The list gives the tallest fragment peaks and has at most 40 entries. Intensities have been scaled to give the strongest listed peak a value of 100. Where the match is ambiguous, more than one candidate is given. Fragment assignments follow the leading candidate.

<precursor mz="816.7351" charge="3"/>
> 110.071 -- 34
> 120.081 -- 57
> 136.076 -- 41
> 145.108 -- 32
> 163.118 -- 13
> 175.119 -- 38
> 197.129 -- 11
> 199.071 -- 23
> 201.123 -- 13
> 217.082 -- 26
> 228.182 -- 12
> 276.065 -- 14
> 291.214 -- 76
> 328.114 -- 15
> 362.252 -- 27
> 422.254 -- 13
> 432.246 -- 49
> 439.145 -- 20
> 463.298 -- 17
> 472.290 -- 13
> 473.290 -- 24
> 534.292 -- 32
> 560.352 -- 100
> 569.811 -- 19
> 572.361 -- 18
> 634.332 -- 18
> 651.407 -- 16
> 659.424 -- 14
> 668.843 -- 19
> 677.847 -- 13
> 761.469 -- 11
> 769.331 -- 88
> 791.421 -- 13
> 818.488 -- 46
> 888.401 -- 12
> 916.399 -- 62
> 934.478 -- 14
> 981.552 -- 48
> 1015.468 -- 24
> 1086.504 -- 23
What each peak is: 291.214 [y1], 362.252 [y2], 463.298 [y3], 560.352 [y4], 659.424 [y5], 934.478 [y7], 769.331 [b6], 916.399 [b7], 1015.468 [b8], 1086.504 [b9], 888.401 [a7], 197.129 [VP internal], 201.123 [LS internal], 276.065 [C[Carbamidomethyl]D internal], 120.081 [immonium F], 145.108 [tag ion]
Possible peptides:
1) [iTRAQ4plex]-MSSFGDFVALSDIC[Carbamidomethyl]DVPTAK[iTRAQ4plex] (prob. 99%)
Chemical formula: C102[13C]6H170N24[15N]2O34S2
Calculated monoisotopic mass: 2447.1956 Da
Mass error: -5.0 ppm
Share of listed intensity explained: 51%
Cleavages seen: 10 of 19
Protein match: Bifunctional purine biosynthesis protein ATIC (Atic, Q9CWJ9)
Position in protein: 312-331
Neutral mass: 2447.183 Da

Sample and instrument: Organism of origin: Mus musculus. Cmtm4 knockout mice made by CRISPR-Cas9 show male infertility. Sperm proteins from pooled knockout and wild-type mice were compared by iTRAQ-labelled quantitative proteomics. Sample details: material: sperm; itraq mix: Cmtm4 knockout and wild type. The protease here was trypsin. Acquisition was done on Q Exactive.